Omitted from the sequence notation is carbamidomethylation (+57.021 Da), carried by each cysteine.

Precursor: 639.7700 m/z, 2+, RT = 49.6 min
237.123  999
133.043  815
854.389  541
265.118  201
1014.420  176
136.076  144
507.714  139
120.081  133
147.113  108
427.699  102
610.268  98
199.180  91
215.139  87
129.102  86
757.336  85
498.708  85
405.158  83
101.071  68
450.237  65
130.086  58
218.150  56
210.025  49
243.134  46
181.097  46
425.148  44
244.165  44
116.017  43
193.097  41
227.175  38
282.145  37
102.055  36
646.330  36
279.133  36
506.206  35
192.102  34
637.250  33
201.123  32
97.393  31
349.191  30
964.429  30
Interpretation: TYCPFCTMAK
Conf.: confident
PTMs: only the fixed ones
Elemental formula: C55H83N13O16S3
Calculated mass: 1277.5243 Da
Precursor mass error: +0.9 ppm
Intensity explained: 84%
Bond coverage: 8 of 9
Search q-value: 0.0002
From protein: Glutaredoxin domain-containing protein (PLOB_00006825, A0ABN8QMB7)
Position in protein: 22-31
Species: Porites lobata
Order taken from the database: T1-Y2
Marked peaks:
237.123  999 = a2
133.043  815 = C(cam) immonium
854.389  541 = y7
265.118  201 = b2
1014.420  176 = y8
136.076  144 = Y immonium
507.714  139 = y8++
120.081  133 = F immonium
147.113  108 = y1
427.699  102 = y7++
610.268  98 = y5
199.180  91 = n/a
215.139  87 = n/a
129.102  86 = y1-H2O
757.336  85 = y6
498.708  85 = y8-H2O++
405.158  83 = int(CPF)
101.071  68 = n/a
450.237  65 = y4
130.086  58 = y1-NH3
218.150  56 = y2
210.025  49 = n/a
243.134  46 = n/a
181.097  46 = n/a
425.148  44 = b3
244.165  44 = n/a
116.017  43 = n/a
193.097  41 = n/a
227.175  38 = n/a
282.145  37 = n/a
102.055  36 = n/a
646.330  36 = n/a
279.133  36 = n/a
506.206  35 = int(PFCT)
192.102  34 = n/a
637.250  33 = int(PFCTM)
201.123  32 = y2-NH3
97.393  31 = n/a
349.191  30 = y3
964.429  30 = n/a

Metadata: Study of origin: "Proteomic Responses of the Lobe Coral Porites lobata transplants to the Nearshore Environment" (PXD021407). The sample was taken from Porites lobata. Reciprocal transplant experiment with lobe coral colonies from a polluted nearshore site and a less polluted offshore site, testing whether the populations are locally adapted. Fragments of three colonies per population were back- or cross-transplanted for 30 days (4 origin-by-site treatments) and the coral host proteome was compared. Experimental condition: material: coral fragment; extract: host S9 post-mitochondrial protein fraction, tryptic digest. Enzyme: trypsin. Which instrument and fragmentation? Q Exactive and HCD.